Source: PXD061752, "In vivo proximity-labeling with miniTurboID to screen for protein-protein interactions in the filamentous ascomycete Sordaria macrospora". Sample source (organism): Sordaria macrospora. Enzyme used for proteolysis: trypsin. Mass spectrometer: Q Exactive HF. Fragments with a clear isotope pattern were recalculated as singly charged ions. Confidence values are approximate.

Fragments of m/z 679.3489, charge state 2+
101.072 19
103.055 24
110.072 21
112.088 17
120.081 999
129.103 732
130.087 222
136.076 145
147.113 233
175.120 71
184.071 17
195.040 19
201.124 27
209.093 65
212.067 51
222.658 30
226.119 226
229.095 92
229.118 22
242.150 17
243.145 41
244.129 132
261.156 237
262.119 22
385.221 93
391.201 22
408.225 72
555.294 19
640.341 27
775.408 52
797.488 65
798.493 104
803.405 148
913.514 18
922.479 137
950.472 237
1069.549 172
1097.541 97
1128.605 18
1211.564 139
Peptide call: LDRPSAYFFNK (high, 99%)
Chemical formula: C64H92N16O17
Theoretical neutral mass: 1356.6826 Da
Protein match: Nuclear cap-binding protein subunit 2 (SMACR_05283, A0A8S8ZN74)
Neutral mass: 1356.683 Da
Matched peaks:
immonium R-NH3 112.09
immonium F 120.08
y1-H2O 129.10
y1-NH3 130.09
immonium Y 136.08
y1 147.11
a2 201.12
b2 229.12
y2-H2O 243.15
y2-NH3 244.13
y2 261.16
int(FN) 262.12
b3 385.22
y3-NH3 391.20
y3 408.23
y4 555.29
b6 640.34
a7 775.41
b7 803.41
a8 922.48
b8 950.47
a9 1069.55
b9 1097.54
b10 1211.56